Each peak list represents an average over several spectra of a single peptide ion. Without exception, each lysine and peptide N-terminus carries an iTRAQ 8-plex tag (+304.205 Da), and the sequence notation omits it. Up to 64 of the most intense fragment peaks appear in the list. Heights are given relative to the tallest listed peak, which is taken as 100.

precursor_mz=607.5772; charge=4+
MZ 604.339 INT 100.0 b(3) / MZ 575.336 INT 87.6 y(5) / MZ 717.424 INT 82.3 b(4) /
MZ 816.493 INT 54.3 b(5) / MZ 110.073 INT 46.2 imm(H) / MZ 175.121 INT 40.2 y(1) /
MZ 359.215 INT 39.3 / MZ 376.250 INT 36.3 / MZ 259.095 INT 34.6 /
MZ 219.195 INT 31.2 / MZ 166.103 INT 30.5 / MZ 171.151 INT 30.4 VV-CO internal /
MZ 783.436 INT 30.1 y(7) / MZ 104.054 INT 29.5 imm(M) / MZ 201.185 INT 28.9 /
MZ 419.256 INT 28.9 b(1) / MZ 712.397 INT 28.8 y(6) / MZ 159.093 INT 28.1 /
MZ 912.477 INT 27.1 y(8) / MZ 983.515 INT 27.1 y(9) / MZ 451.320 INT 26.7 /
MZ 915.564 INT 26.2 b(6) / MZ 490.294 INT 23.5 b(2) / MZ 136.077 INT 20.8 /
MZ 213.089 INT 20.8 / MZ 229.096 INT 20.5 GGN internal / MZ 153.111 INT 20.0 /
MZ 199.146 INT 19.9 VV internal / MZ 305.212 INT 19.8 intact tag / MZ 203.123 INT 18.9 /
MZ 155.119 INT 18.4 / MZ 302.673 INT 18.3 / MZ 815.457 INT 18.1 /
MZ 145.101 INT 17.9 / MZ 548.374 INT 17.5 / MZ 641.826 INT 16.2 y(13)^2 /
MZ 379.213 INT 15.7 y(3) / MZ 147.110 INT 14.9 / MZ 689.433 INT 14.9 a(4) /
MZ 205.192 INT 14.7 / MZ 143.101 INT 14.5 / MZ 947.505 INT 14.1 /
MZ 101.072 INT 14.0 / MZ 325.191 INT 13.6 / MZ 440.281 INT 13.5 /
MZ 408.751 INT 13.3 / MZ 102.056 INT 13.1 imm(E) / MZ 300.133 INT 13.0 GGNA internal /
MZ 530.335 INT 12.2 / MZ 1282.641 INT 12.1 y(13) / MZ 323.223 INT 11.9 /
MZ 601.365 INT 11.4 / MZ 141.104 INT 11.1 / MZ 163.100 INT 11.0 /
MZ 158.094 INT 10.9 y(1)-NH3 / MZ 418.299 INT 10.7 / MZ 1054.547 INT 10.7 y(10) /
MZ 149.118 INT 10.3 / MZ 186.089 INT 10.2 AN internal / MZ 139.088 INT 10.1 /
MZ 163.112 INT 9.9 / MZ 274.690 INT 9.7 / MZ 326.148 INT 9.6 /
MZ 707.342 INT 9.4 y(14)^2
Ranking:
* NANLVVVMGGNAAEAHPVGFR: 99%
Calculated monoisotopic mass: 2426.2796 Da

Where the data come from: The material is from Escherichia coli. Spectra were acquired by HCD fragmentation.